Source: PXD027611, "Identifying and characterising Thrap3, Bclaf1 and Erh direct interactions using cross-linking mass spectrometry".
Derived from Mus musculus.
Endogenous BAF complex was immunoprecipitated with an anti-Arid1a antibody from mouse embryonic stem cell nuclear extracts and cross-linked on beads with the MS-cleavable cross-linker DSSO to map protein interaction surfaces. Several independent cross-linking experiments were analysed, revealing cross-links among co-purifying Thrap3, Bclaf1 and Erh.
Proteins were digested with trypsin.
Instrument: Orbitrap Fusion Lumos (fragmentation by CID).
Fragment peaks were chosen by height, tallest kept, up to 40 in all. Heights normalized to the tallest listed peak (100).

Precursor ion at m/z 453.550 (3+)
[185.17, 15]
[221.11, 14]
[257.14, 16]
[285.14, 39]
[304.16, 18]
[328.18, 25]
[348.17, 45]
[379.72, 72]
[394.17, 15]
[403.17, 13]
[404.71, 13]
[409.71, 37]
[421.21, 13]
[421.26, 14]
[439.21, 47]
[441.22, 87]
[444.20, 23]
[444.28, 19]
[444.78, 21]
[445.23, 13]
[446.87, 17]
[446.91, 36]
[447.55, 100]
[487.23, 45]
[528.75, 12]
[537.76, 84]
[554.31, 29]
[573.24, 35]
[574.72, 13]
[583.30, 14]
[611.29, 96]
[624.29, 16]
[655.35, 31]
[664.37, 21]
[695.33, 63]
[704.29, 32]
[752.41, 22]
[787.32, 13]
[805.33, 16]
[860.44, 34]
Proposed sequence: HFGSSGMTLHER
Certainty: 99%
Mods: none
Chemical formula: C57H87N19O18S
Calculated monoisotopic mass: 1357.6197 Da
Intensity explained: 52%
Bonds covered: 7 of 11
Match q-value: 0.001
Protein: Thyroid hormone receptor-associated protein 3 (Thrap3, Q569Z6)
Location: 639-650
Species: Mus musculus
Precursor neutral mass: 1357.628 Da
Peptide ends: one end was not made by the enzyme
Order not shown by the fragments: G3-G6, E11-R12
Explained peaks: 221.11: y3^2+; 257.14: a2; 285.14: b2; 304.16: y2; 328.18: y5^2+; 394.17: b8-H2O^2+; 403.17: b8^2+; 441.22: y3; 447.55: p-H2O^3+; 528.75: y10-H2O^2+; 537.76: y10^2+; 554.31: y4; 573.24: b6; 611.29: y11^2+; 655.35: y5; 704.29: b7; 787.32: b8-H2O; 805.33: b8